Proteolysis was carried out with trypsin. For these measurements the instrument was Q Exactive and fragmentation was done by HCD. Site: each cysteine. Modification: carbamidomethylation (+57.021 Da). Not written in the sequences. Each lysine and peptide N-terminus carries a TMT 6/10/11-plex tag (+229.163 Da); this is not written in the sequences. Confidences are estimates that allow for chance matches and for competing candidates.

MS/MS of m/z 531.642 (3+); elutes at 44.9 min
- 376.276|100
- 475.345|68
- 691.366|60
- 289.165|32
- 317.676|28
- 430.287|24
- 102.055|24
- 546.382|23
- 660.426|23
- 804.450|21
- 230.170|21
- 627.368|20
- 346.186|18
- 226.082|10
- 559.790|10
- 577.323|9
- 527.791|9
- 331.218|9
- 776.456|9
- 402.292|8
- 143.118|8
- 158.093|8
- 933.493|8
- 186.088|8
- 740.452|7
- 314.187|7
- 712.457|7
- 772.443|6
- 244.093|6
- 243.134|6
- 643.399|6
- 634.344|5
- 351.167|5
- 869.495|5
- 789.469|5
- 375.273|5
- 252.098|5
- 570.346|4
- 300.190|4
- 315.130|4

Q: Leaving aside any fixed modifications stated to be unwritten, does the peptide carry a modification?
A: Yes, it bears oxidation on M3.

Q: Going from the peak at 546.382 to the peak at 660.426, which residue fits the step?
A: Peak-to-peak difference 114.044; matches asparagine (N), residue mass 114.043.

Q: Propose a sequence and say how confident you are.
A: TVM(+15.99)GGLENAVK - 0.99

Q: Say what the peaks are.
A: 376.276 y1, 475.345 y2, 546.382 y3, 660.426 y4, 789.469 y5, 331.218 b1, 430.287 b2, 577.323 b3, 634.344 b4, 691.366 b5, 804.450 b6, 933.493 b7, 643.399 y4-NH3, 772.443 y5-NH3, 570.346 b4-CH4SO, 627.368 b5-CH4SO, 740.452 b6-CH4SO, 869.495 b7-CH4SO, 402.292 a2, 776.456 a6, 158.093 NA-CO internal, 186.088 NA internal, 226.082 EN-H2O internal, 243.134 LE internal, 244.093 EN internal, 315.130 ENA internal, 102.055 Imm-E, 230.170 cleaved tag

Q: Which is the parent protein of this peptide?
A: Hemoglobin subunit epsilon 1 (HBE1, A0A669B8U4), residues 127 to 137 (shared; other genes: 3).

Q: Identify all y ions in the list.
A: y1, y2, y3, y4 and y5.